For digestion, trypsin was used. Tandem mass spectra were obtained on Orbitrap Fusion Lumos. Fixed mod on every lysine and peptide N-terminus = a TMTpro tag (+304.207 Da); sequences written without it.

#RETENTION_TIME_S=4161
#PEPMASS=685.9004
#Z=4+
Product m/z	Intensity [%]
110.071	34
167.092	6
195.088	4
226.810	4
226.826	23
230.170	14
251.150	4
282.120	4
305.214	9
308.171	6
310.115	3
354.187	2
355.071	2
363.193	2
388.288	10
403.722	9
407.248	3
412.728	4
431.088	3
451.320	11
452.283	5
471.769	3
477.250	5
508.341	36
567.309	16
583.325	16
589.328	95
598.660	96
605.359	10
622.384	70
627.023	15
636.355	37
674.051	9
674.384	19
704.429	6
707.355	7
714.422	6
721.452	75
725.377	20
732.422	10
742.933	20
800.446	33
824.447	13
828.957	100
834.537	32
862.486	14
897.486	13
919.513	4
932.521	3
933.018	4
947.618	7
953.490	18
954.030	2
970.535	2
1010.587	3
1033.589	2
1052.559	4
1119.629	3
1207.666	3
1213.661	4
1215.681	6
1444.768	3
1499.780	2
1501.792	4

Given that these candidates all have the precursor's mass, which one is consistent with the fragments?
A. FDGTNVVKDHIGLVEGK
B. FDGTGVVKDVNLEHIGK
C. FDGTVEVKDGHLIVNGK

FDGTVEVKDGHLIVNGK, candidate C.

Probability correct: 99%
Annotated peaks: Imm-H 110.071, int(GH-CO) 167.092, int(GH) 195.088, int(HL) 251.150, whole tag 305.214, int(GHL) 308.171, int(DGH) 310.115, y1 451.320, b1 452.283, y2 508.341, b2 567.309, b11³⁺ 598.660, y3-NH3 605.359, y3 622.384, b12³⁺ 636.355, b13³⁺ 674.051, b13³⁺ 13C 674.384, y4-NH3 704.429, y4 721.452, b4 725.377, b8²⁺ 742.933, b9²⁺ 800.446, b5 824.447, b10²⁺ 828.957, y5 834.537, b11²⁺ 897.486, y6 947.618, b6 953.490, b12²⁺ 954.030, b7 1052.559